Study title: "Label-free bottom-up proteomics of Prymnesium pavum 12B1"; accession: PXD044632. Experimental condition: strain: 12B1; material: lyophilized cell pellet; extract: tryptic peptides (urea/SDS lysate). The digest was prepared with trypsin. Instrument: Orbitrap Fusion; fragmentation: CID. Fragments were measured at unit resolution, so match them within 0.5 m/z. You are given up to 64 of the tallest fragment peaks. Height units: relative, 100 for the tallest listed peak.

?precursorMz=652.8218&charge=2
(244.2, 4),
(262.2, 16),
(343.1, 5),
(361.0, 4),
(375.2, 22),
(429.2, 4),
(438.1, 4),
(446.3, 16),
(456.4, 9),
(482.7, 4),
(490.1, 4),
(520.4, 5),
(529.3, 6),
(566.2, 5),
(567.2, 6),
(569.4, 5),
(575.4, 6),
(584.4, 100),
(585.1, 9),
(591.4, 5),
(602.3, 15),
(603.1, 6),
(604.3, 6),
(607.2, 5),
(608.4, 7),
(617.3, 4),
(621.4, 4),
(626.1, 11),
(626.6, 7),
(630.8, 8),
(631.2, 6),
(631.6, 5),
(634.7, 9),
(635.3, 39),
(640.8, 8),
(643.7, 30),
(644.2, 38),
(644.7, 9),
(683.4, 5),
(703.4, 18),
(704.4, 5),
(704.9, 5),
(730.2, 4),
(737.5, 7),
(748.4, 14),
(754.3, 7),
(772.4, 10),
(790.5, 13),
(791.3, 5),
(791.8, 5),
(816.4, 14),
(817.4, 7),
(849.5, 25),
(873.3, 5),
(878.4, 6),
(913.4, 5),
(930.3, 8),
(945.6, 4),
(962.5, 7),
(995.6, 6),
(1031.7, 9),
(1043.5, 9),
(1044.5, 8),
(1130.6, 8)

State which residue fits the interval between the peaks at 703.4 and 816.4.
The gap amounts to 113.0; the matching residue is leucine or isoleucine (L/I) at residue mass 113.1.

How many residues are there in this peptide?
Residues: 12.

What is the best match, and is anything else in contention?
- GSESQLQEALSR, 0.99

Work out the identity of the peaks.
- 584.4: b6-H2O
- 644.2: parent-H2O^2+
- 375.2: y3
- 703.4: y6
- 262.2: y2
- 446.3: y4
- 602.3: b6
- 816.4: y7
- 1031.7: y9
- 1043.5: b10
- 1130.6: b11
- 930.3: b9
- 817.4: y7 M+1
- 575.4: y5
- 603.1: b6 M+1
- 704.4: y6 M+1
- 913.4: b9-NH3
- 343.1: b4-H2O
- 361.0: b4
- 429.2: y4-NH3
- 730.2: b7
- 244.2: y2-H2O

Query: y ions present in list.
y2, y3, y4, y5, y6, y7 and y9.

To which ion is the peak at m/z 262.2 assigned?
Peak at m/z 262.2, assigned y2: the last 2 residues (SR), charge 1+.

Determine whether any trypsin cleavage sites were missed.
Count: 0.